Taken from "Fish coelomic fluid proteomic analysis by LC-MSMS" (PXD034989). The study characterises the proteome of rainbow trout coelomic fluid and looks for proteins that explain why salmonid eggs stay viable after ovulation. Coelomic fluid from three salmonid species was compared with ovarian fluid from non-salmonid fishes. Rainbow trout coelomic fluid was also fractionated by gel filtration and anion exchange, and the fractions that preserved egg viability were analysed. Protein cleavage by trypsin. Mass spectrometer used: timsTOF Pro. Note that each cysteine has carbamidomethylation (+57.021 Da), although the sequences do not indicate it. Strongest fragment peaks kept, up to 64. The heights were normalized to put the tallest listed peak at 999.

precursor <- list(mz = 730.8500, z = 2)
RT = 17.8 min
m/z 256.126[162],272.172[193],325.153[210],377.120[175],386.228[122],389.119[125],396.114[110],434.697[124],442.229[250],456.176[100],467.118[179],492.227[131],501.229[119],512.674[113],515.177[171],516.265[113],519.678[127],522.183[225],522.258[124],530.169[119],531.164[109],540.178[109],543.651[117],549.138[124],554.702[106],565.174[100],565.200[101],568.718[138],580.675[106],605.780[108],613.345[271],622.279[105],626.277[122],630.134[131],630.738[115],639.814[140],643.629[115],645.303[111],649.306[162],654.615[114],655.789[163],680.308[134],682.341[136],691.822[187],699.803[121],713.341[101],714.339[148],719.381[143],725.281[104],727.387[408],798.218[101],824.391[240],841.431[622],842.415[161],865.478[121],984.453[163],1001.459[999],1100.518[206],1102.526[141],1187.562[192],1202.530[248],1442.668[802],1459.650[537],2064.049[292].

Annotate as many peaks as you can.
272.172 is y2, 442.229 is b5-18, 501.229 is y8(2+), 613.345 is y5, 727.387 is y6, 841.431 is y7, 1001.459 is y8, 1187.562 is y10

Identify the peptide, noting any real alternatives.
TATSVCNNINNPR
Conf.: 99%
Other possibilities: -

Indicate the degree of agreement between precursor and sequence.
The mass error is +1.1 ppm, as the calculated m/z is 730.8492.